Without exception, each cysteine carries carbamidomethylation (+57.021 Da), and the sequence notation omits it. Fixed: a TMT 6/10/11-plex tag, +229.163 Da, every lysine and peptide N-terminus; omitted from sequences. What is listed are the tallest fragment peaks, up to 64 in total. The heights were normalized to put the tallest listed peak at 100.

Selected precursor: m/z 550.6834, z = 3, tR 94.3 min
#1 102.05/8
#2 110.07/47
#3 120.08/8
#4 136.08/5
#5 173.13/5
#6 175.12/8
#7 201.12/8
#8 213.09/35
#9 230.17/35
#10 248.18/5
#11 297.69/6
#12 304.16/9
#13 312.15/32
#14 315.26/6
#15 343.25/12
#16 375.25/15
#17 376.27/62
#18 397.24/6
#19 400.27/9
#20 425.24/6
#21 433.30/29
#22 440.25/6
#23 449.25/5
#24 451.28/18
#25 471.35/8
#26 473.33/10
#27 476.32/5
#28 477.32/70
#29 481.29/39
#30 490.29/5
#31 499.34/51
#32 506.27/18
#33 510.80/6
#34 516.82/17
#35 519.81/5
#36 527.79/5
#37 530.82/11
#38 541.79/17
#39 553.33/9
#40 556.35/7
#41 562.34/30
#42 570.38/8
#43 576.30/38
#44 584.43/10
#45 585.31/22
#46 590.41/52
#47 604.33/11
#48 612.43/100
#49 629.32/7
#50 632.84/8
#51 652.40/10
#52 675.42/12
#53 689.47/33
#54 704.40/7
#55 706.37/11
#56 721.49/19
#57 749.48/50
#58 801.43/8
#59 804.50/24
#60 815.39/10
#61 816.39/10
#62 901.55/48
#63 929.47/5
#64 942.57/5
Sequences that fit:
- LGVLHPDVITK: 0.99
Formula: C71[13C]8H134N16[15N]2O19 | Explained intensity: 67% | Bonds covered: 10 of 10 | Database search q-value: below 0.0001 | Precursor neutral mass: 1649.028 Da | Order taken from the database: none
Assignments: 612.43 [b4], 477.32 [y2], 376.27 [y1], 590.41 [y3], 499.34 [b3], 749.48 [b5], 901.55 [y6], 110.07 [Imm-H], 481.29 [b7 2+], 213.09 [PD internal], 230.17 [whole tag], 689.47 [y4], 312.15 [PDV internal], 804.50 [y5], 721.49 [a5], 451.28 [y6 2+], 375.25 [b5 2+], 343.25 [b1], 530.82 [b8 2+], 584.43 [a4], 400.27 [b2], 471.35 [a3], 510.80 [y7-H2O 2+], 315.26 [a1], 425.24 [PDVI internal], 519.81 [y7 2+]

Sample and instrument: The origin of the sample is Felis catus. Sample details: material: kidney cortex. Proteins were cut into peptides with trypsin. Data acquired on Orbitrap Fusion Lumos.